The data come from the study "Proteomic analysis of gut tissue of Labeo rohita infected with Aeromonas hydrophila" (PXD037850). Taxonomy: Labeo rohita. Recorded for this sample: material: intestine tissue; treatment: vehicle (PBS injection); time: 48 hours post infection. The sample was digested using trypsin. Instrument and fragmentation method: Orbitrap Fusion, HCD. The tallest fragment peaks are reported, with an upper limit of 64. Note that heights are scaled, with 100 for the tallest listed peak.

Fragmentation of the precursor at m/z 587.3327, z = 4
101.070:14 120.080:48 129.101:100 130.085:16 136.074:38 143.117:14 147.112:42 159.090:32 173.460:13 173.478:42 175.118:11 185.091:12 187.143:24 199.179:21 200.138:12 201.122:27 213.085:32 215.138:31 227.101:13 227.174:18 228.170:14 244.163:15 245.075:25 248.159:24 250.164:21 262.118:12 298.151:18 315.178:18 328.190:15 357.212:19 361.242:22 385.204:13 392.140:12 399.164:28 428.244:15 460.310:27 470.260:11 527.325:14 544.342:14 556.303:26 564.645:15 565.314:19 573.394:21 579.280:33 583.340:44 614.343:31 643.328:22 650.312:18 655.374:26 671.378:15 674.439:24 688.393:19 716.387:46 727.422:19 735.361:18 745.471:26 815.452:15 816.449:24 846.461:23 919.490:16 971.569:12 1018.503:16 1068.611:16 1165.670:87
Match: VKEVAQPDWKPPPEATLVLTK
P(correct): 99%
Formula: C109H176N26O31 | Calculated mass: 2345.2995 Da | Precursor mass error: +0.9 ppm | Share of listed intensity explained: 43%
Peak annotations: imm(Q) at 101.070, y1-H2O at 129.101, y1-NH3 at 130.085, y1 at 147.112, imm(W) at 159.090, b2 at 228.170, y2 at 248.159, b6^2 at 328.190, b3 at 357.212, y3 at 361.242, int(PDW) at 399.164, int(KEVA) at 428.244, y4 at 460.310, y15^3 at 564.645, y5 at 573.394, y11^2 at 583.340, b6 at 655.374, y6 at 674.439, y7 at 745.471, y15^2 at 846.461, y9 at 971.569, y10 at 1068.611, y11 at 1165.670